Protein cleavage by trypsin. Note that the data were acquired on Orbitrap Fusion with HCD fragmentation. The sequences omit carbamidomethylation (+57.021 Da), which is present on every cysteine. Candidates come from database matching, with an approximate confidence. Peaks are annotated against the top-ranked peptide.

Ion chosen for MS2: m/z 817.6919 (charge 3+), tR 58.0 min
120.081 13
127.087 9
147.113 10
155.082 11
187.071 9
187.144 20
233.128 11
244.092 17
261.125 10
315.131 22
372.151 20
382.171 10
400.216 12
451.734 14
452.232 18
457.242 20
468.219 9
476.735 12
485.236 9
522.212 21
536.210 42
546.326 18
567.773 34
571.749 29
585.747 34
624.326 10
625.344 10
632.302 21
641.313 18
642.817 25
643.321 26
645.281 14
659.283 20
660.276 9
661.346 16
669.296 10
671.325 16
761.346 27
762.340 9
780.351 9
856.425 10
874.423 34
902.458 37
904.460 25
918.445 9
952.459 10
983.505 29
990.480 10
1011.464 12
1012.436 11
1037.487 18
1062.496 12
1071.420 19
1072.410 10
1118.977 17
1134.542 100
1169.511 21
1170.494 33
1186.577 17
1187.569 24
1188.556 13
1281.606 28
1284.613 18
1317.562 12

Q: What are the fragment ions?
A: 1134.542 is y9, 536.210 is b8^2+, 567.773 is y9^2+, 874.423 is y7, 585.747 is b9^2+, 1170.494 is b9, 1281.606 is y10, 761.346 is y6, 632.302 is y5, 1169.511 is y18^2+, 187.144 is a2, 659.283 is b10^2+, 1071.420 is b8, 1037.487 is y8, 641.313 is y10^2+, 1118.977 is y17^2+, 120.081 is imm. F, 1317.562 is b10, 233.128 is int. PY-28, 856.425 is y7-18, 261.125 is int. PY

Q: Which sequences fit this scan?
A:
  ITDCFHCHVFPYLEQEEAR - 0.90

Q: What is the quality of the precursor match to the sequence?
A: Compared with the calculated m/z (817.7001), the error amounts to -10.0 ppm.

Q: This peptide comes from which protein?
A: V-type proton ATPase subunit a (Tcirg1, A0A8I5ZND3), residues 239 to 257 (shared; other genes: 1).

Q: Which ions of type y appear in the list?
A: y5, y6, y7, y8, y9, y10, y17 and y18.